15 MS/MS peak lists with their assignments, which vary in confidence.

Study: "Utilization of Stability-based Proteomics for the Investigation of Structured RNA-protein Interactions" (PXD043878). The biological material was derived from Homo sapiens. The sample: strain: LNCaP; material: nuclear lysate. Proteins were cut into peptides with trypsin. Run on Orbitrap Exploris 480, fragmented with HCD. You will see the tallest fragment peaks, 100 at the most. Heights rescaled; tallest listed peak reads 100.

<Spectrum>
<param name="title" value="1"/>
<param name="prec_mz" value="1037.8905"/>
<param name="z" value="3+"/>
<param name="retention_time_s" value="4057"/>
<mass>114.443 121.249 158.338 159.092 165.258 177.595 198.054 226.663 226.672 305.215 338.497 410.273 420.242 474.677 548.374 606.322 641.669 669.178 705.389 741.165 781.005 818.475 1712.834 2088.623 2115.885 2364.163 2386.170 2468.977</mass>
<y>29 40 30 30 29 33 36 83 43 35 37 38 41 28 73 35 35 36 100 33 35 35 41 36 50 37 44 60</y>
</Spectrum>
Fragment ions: immonium W at 159.092 | whole tag at 305.215 | b1 at 420.242 | y2 at 548.374 | b2 at 606.322 | b3 at 705.389 | b4 at 818.475
ID: (tmtpro)-DWVIPPISC(mmts)PENEK(tmtpro)GPFPK(tmtpro)
Est. probability: 0.90
Monoisotopic mass: 3110.6755 Da
Explained intensity: 29%
Species: Homo sapiens

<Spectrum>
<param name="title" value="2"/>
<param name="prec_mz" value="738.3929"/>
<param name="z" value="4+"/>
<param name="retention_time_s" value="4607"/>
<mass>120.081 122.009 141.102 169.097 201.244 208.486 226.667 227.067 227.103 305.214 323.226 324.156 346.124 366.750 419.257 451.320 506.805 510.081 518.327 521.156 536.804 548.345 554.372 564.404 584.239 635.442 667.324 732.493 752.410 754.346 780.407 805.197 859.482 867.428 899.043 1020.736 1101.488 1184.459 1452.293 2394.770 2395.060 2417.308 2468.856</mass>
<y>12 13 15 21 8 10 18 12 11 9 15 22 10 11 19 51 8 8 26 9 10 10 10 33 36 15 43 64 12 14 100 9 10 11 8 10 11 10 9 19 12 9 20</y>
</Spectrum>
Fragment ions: int(PA-CO) at 141.102 | int(PA) at 169.097 | int(PE) at 227.103 | whole tag at 305.214 | int(PPE) at 324.156 | int(TED) at 346.124 | y4(2+) at 366.750 | b1 at 419.257 | y1 at 451.320 | b2 at 518.327 | y2 at 564.404 | int(PPEME) at 584.239 | y3 at 635.442 | b3 at 667.324 | y4 at 732.493 | a4 at 752.410 | b4 at 780.407
ID: (tmtpro)-NVC(mmts)LPPEMEVALTEDQVPALK(tmtpro)
Est. probability: 0.90
Monoisotopic mass: 2949.5511 Da
Explained intensity: 63%
Species: Homo sapiens

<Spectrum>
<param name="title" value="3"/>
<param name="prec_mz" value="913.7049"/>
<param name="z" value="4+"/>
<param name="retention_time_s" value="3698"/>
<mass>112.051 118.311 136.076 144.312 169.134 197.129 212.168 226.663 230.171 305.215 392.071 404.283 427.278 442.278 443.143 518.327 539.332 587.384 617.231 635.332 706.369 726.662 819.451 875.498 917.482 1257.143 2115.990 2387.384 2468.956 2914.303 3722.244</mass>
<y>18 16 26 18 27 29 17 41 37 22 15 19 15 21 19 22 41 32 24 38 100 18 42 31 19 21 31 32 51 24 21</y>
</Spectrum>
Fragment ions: immonium Y at 136.076 | whole tag at 305.215 | y4 at 442.278 | y5 at 539.332 | int(PGK(tmtpro)) at 587.384 | b4 at 635.332 | b5 at 706.369 | b6 at 819.451 | y8 at 917.482
ID: (tmtpro)-SGDAAIVEM(ox)VPGK(tmtpro)PM(ox)C(mmts)VESFSQYPPLGR
Est. probability: 0.60
Lower-ranked matches: other 0.40

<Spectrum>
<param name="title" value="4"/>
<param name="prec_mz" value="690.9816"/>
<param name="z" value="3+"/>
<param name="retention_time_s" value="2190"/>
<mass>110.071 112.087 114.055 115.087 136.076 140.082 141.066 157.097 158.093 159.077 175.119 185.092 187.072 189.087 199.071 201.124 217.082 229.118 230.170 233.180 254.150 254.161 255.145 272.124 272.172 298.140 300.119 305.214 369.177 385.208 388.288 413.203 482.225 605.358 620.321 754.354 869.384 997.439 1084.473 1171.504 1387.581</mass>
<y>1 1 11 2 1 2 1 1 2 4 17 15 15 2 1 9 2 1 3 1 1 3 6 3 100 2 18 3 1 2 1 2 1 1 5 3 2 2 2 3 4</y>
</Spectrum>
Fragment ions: immonium R-NH3 at 112.087 | b1 at 114.055 | a2 at 157.097 | y1-NH3 at 158.093 | int(AD-CO) at 159.077 | y1 at 175.119 | b2 at 185.092 | int(AD) at 187.072 | int(SE-CO) at 189.087 | int(SE-H2O) at 199.071 | int(IS) at 201.124 | int(SE) at 217.082 | int(DI) at 229.118 | y2-H2O at 254.161 | y2-NH3 at 255.145 | a3 at 272.124 | y2 at 272.172 | b3 at 300.119 | whole tag at 305.214 | a4 at 385.208 | b4 at 413.203 | b5-H2O at 482.225 | int(K(tmtpro)GD) at 605.358 | int(DC(mmts)K(tmtpro)G) at 754.354
ID: (ac)-AADISESSGADC(mmts)K(tmtpro)GDPR
Est. probability: 0.90
Monoisotopic mass: 2069.9319 Da
Explained intensity: 87%
Species: Homo sapiens

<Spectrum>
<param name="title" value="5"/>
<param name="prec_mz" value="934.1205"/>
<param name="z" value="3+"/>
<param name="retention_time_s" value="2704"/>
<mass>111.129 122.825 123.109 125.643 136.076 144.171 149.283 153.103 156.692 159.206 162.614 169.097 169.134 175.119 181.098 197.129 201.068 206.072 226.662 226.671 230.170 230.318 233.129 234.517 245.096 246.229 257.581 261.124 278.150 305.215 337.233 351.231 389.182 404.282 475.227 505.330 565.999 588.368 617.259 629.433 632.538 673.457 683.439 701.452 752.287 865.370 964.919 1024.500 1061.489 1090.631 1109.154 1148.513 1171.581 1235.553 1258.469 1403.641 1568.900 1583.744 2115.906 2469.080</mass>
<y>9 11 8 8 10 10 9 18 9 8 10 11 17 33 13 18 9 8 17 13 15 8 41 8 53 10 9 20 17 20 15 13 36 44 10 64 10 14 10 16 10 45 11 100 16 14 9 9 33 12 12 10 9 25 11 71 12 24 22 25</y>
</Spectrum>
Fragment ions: immonium Y at 136.076 | y1 at 175.119 | whole tag at 305.215 | int(PYQ) at 389.182 | b1 at 404.282 | y4 at 475.227 | b3-CH4SO at 588.368 | b4-CH4SO at 701.452 | y7 at 752.287 | y8 at 865.370 | y10 at 1061.489 | y11 at 1148.513 | y12 at 1235.553 | y14 at 1403.641 | y16-CH4SO at 1583.744
ID: (tmtpro)-VM(ox)TIPYQPM(ox)PASSPVIC(mmts)AGGQDR
Est. probability: 0.90
Monoisotopic mass: 2799.3389 Da
Explained intensity: 40%
Species: Homo sapiens

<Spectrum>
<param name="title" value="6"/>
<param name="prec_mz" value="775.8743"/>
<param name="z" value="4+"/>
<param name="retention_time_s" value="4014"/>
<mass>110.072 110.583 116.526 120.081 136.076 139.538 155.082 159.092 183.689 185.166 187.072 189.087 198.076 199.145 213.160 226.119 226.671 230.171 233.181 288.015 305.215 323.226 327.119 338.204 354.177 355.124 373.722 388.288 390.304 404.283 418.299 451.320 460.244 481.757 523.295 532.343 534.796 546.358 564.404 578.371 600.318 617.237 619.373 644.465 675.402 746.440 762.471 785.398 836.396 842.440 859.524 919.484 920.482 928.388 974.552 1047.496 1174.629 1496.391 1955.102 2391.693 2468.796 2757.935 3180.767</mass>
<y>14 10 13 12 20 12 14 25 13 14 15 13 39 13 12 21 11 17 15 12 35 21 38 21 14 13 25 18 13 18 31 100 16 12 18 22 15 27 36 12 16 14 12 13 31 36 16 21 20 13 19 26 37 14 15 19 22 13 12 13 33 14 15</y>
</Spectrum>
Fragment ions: int(AGP) at 226.119 | whole tag at 305.215 | a1 at 390.304 | b1 at 418.299 | y1 at 451.320 | b2 at 546.358 | y2 at 600.318 | b3 at 675.402 | b4 at 746.440 | y5 at 785.398 | b5 at 859.524 | b6 at 974.552 | b8 at 1174.629
ID: (tmtpro)-LQEALDAEMLEDEAGGGGAGPGGAC(mmts)K(tmtpro)
Est. probability: 0.90
Monoisotopic mass: 3099.4808 Da
Explained intensity: 31%
Species: Homo sapiens

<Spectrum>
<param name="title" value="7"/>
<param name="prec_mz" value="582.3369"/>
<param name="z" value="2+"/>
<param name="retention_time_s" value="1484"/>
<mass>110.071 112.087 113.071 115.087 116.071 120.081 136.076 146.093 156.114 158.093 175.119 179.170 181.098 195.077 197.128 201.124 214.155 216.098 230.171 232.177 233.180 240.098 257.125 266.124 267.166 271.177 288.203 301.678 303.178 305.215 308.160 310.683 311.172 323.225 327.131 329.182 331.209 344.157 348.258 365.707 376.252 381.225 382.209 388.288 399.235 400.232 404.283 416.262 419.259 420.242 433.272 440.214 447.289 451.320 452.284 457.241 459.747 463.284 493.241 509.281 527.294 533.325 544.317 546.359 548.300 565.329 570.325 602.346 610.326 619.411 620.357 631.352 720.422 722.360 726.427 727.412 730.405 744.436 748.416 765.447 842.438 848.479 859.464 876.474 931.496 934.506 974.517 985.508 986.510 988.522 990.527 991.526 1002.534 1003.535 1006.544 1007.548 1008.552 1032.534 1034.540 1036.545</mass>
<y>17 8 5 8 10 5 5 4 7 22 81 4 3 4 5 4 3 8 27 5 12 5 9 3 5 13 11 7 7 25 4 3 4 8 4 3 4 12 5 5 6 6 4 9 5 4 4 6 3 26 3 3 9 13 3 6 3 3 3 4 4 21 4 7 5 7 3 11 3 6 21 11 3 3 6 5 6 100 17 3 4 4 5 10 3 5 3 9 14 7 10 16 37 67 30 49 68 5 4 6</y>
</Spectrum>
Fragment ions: immonium R-NH3 at 112.087 | y1-NH3 at 158.093 | y1 at 175.119 | y2-NH3 at 271.177 | y2 at 288.203 | whole tag at 305.215 | int(LSQ-H2O) at 311.172 | int(LSQ) at 329.182 | int(SQQ) at 344.157 | y3-NH3 at 399.235 | y3 at 416.262 | b1 at 420.242 | int(LSQQ) at 457.241 | y4-NH3 at 527.294 | b2 at 533.325 | y4 at 544.317 | b3-H2O at 602.346 | b3 at 620.357 | y5 at 631.352 | a4 at 720.422 | y6-H2O at 726.427 | y6-NH3 at 727.412 | b4-H2O at 730.405 | y6 at 744.436 | b4 at 748.416 | a5 at 848.479 | b5 at 876.474
ID: (tmtpro)-DLSQQIR
Est. probability: 0.90
Monoisotopic mass: 1162.6631 Da
Explained intensity: 40%
Species: Homo sapiens

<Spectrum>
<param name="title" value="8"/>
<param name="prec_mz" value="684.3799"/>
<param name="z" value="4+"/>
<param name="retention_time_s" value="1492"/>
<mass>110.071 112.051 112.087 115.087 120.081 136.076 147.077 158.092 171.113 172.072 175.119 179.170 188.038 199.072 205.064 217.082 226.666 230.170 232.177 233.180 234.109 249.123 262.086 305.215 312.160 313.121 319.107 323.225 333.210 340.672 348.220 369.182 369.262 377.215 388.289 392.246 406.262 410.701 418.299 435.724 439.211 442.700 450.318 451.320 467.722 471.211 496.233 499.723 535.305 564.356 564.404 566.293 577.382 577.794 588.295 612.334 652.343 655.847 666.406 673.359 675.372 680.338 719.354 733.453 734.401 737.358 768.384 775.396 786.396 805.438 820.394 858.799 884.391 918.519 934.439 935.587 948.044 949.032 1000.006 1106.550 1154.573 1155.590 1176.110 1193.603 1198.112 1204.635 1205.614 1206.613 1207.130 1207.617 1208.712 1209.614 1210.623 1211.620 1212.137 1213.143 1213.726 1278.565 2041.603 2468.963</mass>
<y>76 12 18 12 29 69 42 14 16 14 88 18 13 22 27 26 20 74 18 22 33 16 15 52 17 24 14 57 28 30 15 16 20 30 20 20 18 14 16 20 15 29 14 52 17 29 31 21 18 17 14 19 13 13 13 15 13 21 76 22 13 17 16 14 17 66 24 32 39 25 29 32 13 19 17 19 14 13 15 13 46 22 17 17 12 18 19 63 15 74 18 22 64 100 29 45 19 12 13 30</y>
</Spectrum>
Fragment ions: immonium R-NH3 at 112.087 | immonium Y at 136.076 | y1-NH3 at 158.092 | y1 at 175.119 | whole tag at 305.215 | b1(2+) at 369.262 | y3 at 377.215 | b4(2+) at 564.356 | y11(2+) at 577.794 | y12(2+) at 655.847 | y7 at 775.396 | y11 at 1154.573
ID: (tmtpro)-K(tmtpro)VQYAPERPGPQPTAETTR
Est. probability: 0.85
Lower-ranked matches: other 0.15
Monoisotopic mass: 2733.5059 Da
Explained intensity: 16%
Species: Homo sapiens

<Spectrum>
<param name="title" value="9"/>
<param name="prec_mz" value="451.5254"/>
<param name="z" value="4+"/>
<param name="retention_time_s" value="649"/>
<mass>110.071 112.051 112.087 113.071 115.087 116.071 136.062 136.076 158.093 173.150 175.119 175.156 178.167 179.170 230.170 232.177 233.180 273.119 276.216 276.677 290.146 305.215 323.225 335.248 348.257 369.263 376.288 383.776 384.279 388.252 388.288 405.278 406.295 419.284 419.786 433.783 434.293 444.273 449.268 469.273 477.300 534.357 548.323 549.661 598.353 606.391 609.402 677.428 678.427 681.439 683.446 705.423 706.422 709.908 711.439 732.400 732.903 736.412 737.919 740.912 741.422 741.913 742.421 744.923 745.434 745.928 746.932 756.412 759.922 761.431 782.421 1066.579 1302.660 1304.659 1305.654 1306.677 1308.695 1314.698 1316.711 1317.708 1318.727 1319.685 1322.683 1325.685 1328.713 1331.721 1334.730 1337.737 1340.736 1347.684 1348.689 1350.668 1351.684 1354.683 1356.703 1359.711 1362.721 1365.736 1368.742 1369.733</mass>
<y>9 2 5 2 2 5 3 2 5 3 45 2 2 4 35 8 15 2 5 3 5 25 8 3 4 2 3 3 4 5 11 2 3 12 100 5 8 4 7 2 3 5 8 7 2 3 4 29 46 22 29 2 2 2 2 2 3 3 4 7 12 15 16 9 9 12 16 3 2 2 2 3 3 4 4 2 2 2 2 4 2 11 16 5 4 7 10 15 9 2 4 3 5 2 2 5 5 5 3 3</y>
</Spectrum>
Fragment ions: immonium R-NH3 at 112.087 | y1-NH3 at 158.093 | y1 at 175.119 | y2-NH3 at 273.119 | y2 at 290.146 | whole tag at 305.215 | b1(2+) at 369.263 | b2(2+) at 433.783 | y5(2+) at 469.273 | b3(2+) at 477.300 | y3-NH3 at 705.423 | y6 at 1066.579
ID: (tmtpro)-K(tmtpro)ESQK(tmtpro)DR
Est. probability: 0.75
Lower-ranked matches: other 0.25

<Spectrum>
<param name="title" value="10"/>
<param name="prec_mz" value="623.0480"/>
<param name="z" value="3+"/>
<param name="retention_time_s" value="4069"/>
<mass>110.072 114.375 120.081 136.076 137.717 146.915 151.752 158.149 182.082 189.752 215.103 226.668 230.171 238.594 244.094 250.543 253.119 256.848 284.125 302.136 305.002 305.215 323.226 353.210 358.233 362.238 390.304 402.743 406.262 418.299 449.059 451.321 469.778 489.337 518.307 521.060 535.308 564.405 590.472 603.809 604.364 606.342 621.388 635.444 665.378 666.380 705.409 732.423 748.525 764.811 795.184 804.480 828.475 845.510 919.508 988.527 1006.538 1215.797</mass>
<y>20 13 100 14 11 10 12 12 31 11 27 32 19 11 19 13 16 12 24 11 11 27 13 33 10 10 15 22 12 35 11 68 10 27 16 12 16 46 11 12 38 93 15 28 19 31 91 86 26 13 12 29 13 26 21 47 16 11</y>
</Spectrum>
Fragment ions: -
ID: not identified

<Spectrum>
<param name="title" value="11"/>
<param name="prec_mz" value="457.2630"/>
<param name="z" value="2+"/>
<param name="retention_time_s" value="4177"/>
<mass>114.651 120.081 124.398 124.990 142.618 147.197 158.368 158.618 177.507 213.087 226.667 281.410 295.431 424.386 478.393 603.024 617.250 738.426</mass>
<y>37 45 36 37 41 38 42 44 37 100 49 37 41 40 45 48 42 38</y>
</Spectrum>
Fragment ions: -
ID: no peptide assigned

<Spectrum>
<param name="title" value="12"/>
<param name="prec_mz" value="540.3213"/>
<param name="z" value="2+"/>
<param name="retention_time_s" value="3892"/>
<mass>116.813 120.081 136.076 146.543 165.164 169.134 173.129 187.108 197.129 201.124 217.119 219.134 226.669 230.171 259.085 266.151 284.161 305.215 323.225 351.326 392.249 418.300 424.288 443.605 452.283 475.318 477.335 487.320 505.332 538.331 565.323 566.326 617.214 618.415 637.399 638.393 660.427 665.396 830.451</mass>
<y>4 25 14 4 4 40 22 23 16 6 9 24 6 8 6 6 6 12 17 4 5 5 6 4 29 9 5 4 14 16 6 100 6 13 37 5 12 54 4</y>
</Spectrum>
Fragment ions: -
ID: not identified

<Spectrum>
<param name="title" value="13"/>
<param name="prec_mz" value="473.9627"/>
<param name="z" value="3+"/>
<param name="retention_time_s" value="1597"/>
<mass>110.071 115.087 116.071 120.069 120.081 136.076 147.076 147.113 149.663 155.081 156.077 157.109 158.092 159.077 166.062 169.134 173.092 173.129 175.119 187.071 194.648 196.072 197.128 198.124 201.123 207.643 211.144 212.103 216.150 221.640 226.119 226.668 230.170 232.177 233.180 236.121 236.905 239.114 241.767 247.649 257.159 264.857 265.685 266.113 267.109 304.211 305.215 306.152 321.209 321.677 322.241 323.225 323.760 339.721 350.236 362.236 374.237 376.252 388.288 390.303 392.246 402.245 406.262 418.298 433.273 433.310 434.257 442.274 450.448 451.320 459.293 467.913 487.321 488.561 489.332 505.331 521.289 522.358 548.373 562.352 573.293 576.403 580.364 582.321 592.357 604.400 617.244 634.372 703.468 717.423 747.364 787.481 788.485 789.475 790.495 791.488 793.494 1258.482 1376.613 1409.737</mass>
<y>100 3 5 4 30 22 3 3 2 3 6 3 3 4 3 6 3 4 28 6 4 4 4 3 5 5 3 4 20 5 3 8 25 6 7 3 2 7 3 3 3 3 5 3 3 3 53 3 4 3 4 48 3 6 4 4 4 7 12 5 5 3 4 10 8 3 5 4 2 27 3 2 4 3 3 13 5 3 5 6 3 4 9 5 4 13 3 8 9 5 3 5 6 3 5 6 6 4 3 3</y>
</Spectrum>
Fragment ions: immonium H at 110.071 | whole tag at 305.215 | a1 at 390.303 | b1 at 418.298 | y1-H2O at 433.310 | y1 at 451.320 | b2-H2O at 487.321 | b2 at 505.331 | y2-H2O at 562.352 | a3 at 576.403 | y2 at 580.364 | b3 at 604.400 | b4 at 703.468 | y3 at 717.423
ID: (tmtpro)-LSVVHEK(tmtpro)
Est. probability: 0.85
Lower-ranked matches: other 0.15
Monoisotopic mass: 1418.8742 Da
Explained intensity: 34%
Species: Homo sapiens

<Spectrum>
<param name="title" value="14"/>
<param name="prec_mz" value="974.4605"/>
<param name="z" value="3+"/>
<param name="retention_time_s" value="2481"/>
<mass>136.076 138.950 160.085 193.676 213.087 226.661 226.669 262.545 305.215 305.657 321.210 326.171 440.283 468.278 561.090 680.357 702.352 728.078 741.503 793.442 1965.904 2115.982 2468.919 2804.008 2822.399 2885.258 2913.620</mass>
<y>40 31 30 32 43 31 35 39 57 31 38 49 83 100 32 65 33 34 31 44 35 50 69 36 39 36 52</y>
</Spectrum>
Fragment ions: immonium Y at 136.076 | whole tag at 305.215 | int(PDL) at 326.171 | a1 at 440.283 | b1 at 468.278 | b3 at 680.357 | b4 at 793.442 | y13 at 1965.904
ID: (tmtpro)-YPDLYPQEDEDEEEEREK(tmtpro)
Est. probability: 0.60
Lower-ranked matches: other 0.40

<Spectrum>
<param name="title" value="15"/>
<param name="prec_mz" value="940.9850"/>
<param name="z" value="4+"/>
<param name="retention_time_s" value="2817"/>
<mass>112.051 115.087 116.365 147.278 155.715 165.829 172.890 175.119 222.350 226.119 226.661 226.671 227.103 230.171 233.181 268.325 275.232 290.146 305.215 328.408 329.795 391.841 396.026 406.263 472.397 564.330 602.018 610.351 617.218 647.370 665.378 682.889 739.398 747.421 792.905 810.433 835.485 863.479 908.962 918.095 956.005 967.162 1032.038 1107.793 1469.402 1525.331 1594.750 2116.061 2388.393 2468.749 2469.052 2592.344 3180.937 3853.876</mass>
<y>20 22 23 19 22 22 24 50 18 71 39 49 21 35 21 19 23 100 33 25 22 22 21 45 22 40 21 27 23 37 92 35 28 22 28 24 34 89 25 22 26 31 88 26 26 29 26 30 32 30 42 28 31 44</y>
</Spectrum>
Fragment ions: y1 at 175.119 | y2 at 290.146 | whole tag at 305.215 | b1 at 406.263 | b3 at 564.330 | b4-H2O at 647.370 | b4 at 665.378 | y12(2+) at 682.889 | a6 at 835.485 | b6 at 863.479
ID: (tmtpro)-TASTPTPPQTGGGLEPQANGETPQVAVIVRPDDR
Est. probability: 0.60
Lower-ranked matches: other 0.40